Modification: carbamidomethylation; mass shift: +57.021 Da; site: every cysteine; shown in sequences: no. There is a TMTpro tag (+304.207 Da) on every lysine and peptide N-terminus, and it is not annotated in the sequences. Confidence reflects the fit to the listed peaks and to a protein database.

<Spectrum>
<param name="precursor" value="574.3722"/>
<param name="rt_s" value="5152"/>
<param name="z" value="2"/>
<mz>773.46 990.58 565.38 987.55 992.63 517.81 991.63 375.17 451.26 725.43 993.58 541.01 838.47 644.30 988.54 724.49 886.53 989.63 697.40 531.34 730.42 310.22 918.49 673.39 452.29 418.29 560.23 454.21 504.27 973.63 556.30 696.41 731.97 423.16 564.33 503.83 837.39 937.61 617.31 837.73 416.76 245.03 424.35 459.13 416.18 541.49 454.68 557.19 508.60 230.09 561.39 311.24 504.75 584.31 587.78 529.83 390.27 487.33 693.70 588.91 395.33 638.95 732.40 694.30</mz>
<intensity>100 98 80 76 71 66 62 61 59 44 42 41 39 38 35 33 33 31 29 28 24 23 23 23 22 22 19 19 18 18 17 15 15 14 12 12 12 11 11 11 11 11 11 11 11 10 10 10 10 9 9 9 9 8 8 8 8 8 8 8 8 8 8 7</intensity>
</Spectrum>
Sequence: LLLELSR
Probability correct: 0.99
Formula: C46[13C]7H95N11[15N]2O14
Calculated monoisotopic mass: 1146.7297 Da
Cleavages seen: 6 of 6
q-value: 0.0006
Measured neutral mass: 1146.730 Da
Order not shown by the fragments: none
Peak assignments: y(2)-NH3 245.03, y(3) 375.17, a(1) 390.27, b(1) 418.29, y(4) 504.27, b(2) 531.34, parent-H2O++ 565.38, y(5) 617.31, b(3) 644.30, y(6) 730.42, b(4) 773.46, b(5) 886.53, b(6) 973.63

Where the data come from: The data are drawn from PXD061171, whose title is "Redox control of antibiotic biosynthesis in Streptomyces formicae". Organism(s): Streptomyces formicae. Sample conditions: material: whole-cell biomass; medium: SFM agar; time: 5 days growth. Cleaved with trypsin. Note that the data were acquired on Orbitrap Eclipse with CID fragmentation. Fragments were measured at unit resolution, so match them within 0.5 m/z.